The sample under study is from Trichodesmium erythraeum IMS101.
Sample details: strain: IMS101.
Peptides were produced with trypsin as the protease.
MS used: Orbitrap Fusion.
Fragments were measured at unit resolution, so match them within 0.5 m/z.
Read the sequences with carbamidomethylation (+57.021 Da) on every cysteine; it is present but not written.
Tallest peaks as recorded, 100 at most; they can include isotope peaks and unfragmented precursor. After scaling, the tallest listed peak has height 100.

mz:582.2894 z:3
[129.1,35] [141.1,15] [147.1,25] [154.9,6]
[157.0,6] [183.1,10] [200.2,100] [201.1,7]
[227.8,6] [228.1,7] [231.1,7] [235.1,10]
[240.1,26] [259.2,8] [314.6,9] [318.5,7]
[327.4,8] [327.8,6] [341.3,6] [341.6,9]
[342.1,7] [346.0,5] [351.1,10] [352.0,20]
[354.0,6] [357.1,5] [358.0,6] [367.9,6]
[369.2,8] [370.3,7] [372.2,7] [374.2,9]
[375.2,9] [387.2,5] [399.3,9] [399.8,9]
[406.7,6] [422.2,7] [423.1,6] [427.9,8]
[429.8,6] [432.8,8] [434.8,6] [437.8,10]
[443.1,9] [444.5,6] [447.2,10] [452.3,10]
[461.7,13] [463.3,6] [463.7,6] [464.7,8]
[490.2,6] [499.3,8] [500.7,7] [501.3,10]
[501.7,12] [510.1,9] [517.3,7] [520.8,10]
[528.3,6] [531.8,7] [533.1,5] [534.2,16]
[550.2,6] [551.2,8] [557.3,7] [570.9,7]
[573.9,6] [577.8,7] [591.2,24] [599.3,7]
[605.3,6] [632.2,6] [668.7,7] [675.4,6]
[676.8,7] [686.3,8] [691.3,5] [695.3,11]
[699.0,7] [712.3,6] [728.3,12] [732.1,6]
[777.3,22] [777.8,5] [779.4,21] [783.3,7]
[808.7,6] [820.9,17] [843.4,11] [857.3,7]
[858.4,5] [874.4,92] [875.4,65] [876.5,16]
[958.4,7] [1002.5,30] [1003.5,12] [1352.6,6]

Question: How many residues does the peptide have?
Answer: Length: 15 residues.

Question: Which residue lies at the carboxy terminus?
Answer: Lysine (K)

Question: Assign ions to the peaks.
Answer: 129.1 -> y1-H2O, 147.1 -> y1, 200.2 -> a2, 228.1 -> b2, 374.2 -> y3, 437.8 -> y8++, 501.7 -> y9++, 528.3 -> b9++, 534.2 -> y4, 577.8 -> b10++, 591.2 -> y5, 695.3 -> y12++, 777.3 -> y7, 874.4 -> y8, 875.4 -> y8 isotope, 1002.5 -> y9, 1003.5 -> y9 isotope

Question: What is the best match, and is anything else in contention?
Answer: {"NIEEEQKPSVGCNIK": "99%"}